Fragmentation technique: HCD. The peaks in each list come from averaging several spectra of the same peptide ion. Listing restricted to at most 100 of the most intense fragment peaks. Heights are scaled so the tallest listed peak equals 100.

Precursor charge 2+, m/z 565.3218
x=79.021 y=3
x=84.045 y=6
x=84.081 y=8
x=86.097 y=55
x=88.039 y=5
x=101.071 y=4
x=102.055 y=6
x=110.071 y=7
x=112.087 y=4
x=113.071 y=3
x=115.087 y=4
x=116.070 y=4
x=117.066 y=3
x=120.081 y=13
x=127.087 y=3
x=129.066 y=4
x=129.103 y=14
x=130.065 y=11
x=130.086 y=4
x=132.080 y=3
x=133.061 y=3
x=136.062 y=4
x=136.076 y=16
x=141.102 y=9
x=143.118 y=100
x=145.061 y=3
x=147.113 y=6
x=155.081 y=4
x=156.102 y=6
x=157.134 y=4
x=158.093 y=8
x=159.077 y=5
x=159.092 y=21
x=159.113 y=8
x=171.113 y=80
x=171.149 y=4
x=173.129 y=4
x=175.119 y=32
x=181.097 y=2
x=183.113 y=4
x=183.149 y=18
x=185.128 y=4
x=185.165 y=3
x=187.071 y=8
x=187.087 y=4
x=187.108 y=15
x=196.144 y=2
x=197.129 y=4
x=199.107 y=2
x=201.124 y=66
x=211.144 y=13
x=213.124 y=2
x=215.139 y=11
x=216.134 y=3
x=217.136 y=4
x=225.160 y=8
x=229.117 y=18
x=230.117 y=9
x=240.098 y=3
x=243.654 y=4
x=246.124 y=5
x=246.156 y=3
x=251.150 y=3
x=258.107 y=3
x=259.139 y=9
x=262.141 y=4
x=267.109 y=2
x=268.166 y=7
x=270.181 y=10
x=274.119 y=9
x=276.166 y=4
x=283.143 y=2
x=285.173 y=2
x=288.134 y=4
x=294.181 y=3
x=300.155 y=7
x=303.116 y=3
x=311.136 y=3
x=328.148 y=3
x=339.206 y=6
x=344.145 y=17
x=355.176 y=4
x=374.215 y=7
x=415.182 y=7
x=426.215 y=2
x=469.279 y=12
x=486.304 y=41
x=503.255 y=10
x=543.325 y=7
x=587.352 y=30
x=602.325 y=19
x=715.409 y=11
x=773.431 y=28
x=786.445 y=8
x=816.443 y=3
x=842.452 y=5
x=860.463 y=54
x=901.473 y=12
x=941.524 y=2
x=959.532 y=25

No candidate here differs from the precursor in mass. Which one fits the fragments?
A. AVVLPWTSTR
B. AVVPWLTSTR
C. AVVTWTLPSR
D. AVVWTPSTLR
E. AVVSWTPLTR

Choice E, AVVSWTPLTR. Match counts for b and y ions: 6 for A, 6 for B, 6 for C, 6 for D and 10 for E.

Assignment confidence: confident, 99%
Annotation: Imm-L/I at 86.097; Imm-R-NH3 at 112.087; a2 at 143.118; y1-NH3 at 158.093; Imm-W at 159.092; int. VS-CO at 159.113; b2 at 171.113; y1 at 175.119; int. TP-H2O at 181.097; int. PL-CO at 183.149; int. VS at 187.108; int. LT-H2O at 197.129; int. TP at 199.107; int. PL at 211.144; int. LT at 215.139; int. SW-CO at 246.124; y2-NH3 at 259.139; b3 at 270.181; int. SW at 274.119; y2 at 276.166; y5-H2O++ at 285.173; int. WT at 288.134; y5++ at 294.181; b4-H2O at 339.206; y4-NH3 at 469.279; y4 at 486.304; y5 at 587.352; y6 at 773.431; y7-H2O at 842.452; y7 at 860.463; y8-H2O at 941.524; y8 at 959.532